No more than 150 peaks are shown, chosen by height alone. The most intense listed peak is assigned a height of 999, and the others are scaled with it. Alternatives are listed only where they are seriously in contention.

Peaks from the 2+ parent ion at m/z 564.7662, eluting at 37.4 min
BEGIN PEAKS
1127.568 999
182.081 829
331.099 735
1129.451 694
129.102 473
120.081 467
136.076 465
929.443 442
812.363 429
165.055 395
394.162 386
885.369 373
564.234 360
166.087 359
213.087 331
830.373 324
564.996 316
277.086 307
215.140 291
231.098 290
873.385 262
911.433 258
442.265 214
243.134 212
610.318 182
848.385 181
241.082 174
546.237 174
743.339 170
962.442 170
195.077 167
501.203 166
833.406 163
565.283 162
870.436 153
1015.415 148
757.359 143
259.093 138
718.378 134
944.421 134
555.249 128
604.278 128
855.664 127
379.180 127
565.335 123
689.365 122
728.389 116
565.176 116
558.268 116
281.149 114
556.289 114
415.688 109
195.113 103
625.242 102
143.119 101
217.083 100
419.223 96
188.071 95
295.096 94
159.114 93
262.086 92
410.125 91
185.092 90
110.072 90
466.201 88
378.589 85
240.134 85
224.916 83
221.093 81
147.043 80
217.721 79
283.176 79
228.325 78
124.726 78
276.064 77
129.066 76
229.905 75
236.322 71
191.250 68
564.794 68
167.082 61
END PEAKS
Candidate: EELM[+15.9949]NKSVY
Match confidence: very high
Modifications: oxidation on M4; Molecular formula: C48H77N11O18S; Monoisotopic mass: 1127.5169 Da; Intensity explained: 24%; Protein match: Nuclear receptor coactivator 2 (NCOA2, Q15596); Precursor neutral mass: 1127.518 Da; Residues the ladder does not order: N5-S7
Explained peaks: 136.08: immonium Y, 182.08: y1, 231.10: a2, 241.08: b2-H2O, 259.09: b2, 281.15: y2, 379.18: y6++, 415.69: b7-H2O++, 501.20: b4-H2O, 610.32: y5, 743.34: b6-H2O, 757.36: y6, 830.37: b7-H2O, 848.39: b7, 870.44: y7, 929.44: b8-H2O

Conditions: The sample derives from Homo sapiens. The sample: material: primary tumor tissue (large intestine); clinical group: colorectal adenocarcinoma; extract: HLA class I peptides (W6/32 immunoprecipitation). Keep in mind that nobody digested this sample with a protease before measuring it. Instrument for these spectra: Orbitrap Ascend.